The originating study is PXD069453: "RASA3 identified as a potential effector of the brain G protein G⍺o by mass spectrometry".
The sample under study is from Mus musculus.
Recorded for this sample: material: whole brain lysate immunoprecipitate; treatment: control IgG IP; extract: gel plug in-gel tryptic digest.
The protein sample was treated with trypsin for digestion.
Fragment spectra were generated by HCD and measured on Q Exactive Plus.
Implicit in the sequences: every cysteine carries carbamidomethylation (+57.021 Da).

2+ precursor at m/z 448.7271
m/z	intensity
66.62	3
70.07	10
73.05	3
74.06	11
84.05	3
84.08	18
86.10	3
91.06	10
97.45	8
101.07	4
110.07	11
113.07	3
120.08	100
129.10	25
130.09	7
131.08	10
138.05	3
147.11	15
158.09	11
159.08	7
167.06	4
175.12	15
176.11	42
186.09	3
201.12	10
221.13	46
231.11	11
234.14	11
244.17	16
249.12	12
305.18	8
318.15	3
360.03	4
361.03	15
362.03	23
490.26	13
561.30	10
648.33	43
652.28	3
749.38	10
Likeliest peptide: FTSAGQASK - confident, 99%
Modified residues: none
Formula: C38H61N11O14
Mass error: -0.3 ppm
Intensity explained: 65%
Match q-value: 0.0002
Species: Mus musculus
Order taken from the database: G5-Q6
Interpreted peaks:
66.62	3	?
70.07	10	?
73.05	3	?
74.06	11	imm T
84.05	3	imm Q-NH3
84.08	18	imm K-NH3
86.10	3	?
91.06	10	?
97.45	8	?
101.07	4	imm Q
110.07	11	?
113.07	3	?
120.08	100	imm F
129.10	25	y1-H2O
130.09	7	y1-NH3
131.08	10	internal SA-CO
138.05	3	?
147.11	15	y1
158.09	11	?
159.08	7	internal SA
167.06	4	?
175.12	15	?
176.11	42	?
186.09	3	?
201.12	10	?
221.13	46	a2
231.11	11	b2-H2O
234.14	11	y2
244.17	16	?
249.12	12	b2
305.18	8	y3
318.15	3	b3-H2O
360.03	4	?
361.03	15	?
362.03	23	?
490.26	13	y5
561.30	10	y6
648.33	43	y7
652.28	3	?
749.38	10	y8